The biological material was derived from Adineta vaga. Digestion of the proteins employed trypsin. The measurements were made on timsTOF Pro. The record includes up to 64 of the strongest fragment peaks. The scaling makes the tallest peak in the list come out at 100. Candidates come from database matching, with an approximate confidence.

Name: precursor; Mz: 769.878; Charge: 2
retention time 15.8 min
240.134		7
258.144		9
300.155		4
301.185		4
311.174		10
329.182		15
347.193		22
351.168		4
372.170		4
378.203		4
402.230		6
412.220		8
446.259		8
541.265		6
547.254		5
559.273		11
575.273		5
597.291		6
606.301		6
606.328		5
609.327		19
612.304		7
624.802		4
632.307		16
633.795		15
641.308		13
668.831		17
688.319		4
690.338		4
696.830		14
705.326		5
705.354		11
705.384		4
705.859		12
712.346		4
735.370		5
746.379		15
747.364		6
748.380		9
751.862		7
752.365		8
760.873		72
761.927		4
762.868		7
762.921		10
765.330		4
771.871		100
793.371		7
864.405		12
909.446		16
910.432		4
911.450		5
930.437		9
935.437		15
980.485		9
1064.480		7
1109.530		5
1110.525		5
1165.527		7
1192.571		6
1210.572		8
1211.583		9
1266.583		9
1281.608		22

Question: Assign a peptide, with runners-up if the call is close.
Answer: EKATEAYHYVAEK
Certainty: 99%
Runners-up: none

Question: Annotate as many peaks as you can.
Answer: p-H2O²⁺ at 760.873; y3 at 347.193; y11 at 1281.608; y5 at 609.327; b11²⁺ at 632.307; y7 at 909.446; y6 at 746.379; b3 at 329.182; b12²⁺ at 696.830; y11²⁺ at 641.308; y12²⁺+i at 705.859; y12²⁺ at 705.354; b5 at 559.273; b3-H2O at 311.174; y8 at 980.485; y10+i at 1211.583; b2 at 258.144; b8 at 930.437; y10 at 1210.572; y4 at 446.259; b4-H2O at 412.220; b2-H2O at 240.134; b6-H2O at 612.304; b7 at 793.371; b5-H2O at 541.265; b10 at 1192.571; b9²⁺ at 547.254; y9+i at 1110.525; y9 at 1109.530; b12-NH3²⁺ at 688.319; int(VAE) at 300.155; a3 at 301.185; int(AYH) at 372.170

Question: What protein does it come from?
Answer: DAGKc domain-containing protein (VCS650_LOCUS8526, A0A813YL86, Adineta steineri), residues 280 to 292; it is shared, with other genes numbering 3.

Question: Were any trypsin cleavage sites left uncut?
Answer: 1 missed, following K2.

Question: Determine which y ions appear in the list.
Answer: y3, y4, y5, y6, y7, y8, y9, y10, y11 and y12.

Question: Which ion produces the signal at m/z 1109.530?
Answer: m/z 1109.530 is labelled y9, which refers to the last 9 residues (EAYHYVAEK), charge 1+.